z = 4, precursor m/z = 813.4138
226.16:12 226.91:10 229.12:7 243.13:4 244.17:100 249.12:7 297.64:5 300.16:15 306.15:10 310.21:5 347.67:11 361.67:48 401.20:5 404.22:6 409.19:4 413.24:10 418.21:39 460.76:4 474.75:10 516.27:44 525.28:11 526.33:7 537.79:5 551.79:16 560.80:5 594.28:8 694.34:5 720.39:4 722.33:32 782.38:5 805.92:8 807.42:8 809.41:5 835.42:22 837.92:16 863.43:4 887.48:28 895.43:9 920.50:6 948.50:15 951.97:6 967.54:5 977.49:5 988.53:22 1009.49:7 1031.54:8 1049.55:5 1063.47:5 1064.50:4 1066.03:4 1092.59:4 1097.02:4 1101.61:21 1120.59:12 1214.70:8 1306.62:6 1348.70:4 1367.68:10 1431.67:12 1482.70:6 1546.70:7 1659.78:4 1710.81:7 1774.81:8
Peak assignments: 244.17 = y(2) | 1306.62 = y(12) | 809.41 = y(15)++ | 837.92 = y(16)++ | 895.43 = y(17)++ | 951.97 = y(18)++ | 1009.49 = y(19)++ | 1066.03 = y(20)++ | 409.19 = b(3) | 594.28 = b(5) | 297.64 = b(5)++ | 722.33 = b(6) | 361.67 = b(6)++ | 835.42 = b(7) | 418.21 = b(7)++ | 948.50 = b(8) | 474.75 = b(8)++ | 1049.55 = b(9) | 525.28 = b(9)++ | 1120.59 = b(10) | 560.80 = b(10)++ | 1348.70 = b(12) | 226.16 = y(2)-H2O | 805.92 = y(16)-CH4SO++ | 863.43 = y(17)-CH4SO++ | 977.49 = y(19)-CH4SO++ | 1031.54 = b(9)-H2O | 516.27 = b(9)-H2O++ | 551.79 = b(10)-H2O++ | 694.34 = a(6) | 807.42 = a(7) | 920.50 = a(8) | 1092.59 = a(10) | 229.12 = int(ID) | 300.16 = int(AID) | 401.20 = int(TAID) | 413.24 = int(AIDL)
Assignment: RHDNAQLLTAIDLDGPTIGLARVGSM(ox)C(cam)DPK (90%)
Molecular formula: C136H228N42O46S2
Bond coverage: 14 of 29

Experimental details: Proteins were proteolysed with trypsin. These are HCD spectra acquired on Orbitrap Exploris 480.